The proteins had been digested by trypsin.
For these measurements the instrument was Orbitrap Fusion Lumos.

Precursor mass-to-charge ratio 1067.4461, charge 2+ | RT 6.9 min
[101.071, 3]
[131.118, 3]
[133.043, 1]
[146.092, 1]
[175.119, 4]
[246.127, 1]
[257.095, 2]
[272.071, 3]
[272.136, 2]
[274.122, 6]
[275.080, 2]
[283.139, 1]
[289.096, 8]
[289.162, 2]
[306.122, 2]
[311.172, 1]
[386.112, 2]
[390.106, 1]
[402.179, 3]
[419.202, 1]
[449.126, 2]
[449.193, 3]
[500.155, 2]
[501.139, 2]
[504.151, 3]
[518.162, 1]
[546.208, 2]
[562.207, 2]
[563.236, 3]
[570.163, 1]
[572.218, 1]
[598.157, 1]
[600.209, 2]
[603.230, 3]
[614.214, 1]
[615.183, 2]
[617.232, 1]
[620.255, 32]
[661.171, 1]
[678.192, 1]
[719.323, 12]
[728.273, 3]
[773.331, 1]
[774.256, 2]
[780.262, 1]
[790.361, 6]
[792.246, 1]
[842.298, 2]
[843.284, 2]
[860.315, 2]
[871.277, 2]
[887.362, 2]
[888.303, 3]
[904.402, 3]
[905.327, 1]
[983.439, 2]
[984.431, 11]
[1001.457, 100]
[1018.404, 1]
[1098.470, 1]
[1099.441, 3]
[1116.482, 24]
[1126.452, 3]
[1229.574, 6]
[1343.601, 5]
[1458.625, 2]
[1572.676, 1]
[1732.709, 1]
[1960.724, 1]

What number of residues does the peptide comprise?
It has 18 residues.

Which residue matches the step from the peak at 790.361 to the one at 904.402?
The spacing of 114.041 matches asparagine (N), whose residue mass is 114.043.

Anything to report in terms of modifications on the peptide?
Yes; carbamidomethylation on C2, carbamidomethylation on C4 and carbamidomethylation on C16.

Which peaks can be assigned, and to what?
imm(Q) 101.071
imm(C(cam)) 133.043
y_1 175.119
a_2 246.127
y_2-NH3 272.136
b_2 274.122
int. C[+57.0215]N 275.080
int. PNA 283.139
int. C[+57.0215]Q 289.096
y_2 289.162
int. C[+57.0215]ND 390.106
b_3 402.179
int. C[+57.0215]QC[+57.0215] 449.126
y_3 449.193
int. C[+57.0215]NDN 504.151
int. QC[+57.0215]ND 518.162
y_4-NH3 546.208
b_4 562.207
y_4 563.236
y_5-NH3 603.230
y_5 620.255
y_6 719.323
y_7-NH3 773.331
b_6-NH3 774.256
y_7 790.361
b_7-NH3 888.303
y_8 904.402
b_7 905.327
y_9-NH3 984.431
y_9 1001.457
b_8 1018.404
y_10-H2O 1098.470
y_10-NH3 1099.441
y_10 1116.482
y_11 1229.574
y_12 1343.601
y_13 1458.625
y_14 1572.676
y_15 1732.709

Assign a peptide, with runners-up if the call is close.
LC[+57.0215]QC[+57.0215]NDNIDPNAVGNC[+57.0215]NR [99%]

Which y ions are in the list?
y1, y2, y3, y4, y5, y6, y7, y8, y9, y10, y11, y12, y13, y14 and y15.

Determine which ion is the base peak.
m/z 1001.457 is due to y_9, that is, the last 9 residues (PNAVGNCNR), charge 1+.

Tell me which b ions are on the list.
b2, b3, b4, b7 and b8.

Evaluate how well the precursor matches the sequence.
Compared with the calculated m/z (1067.4466), the error amounts to -0.4 ppm.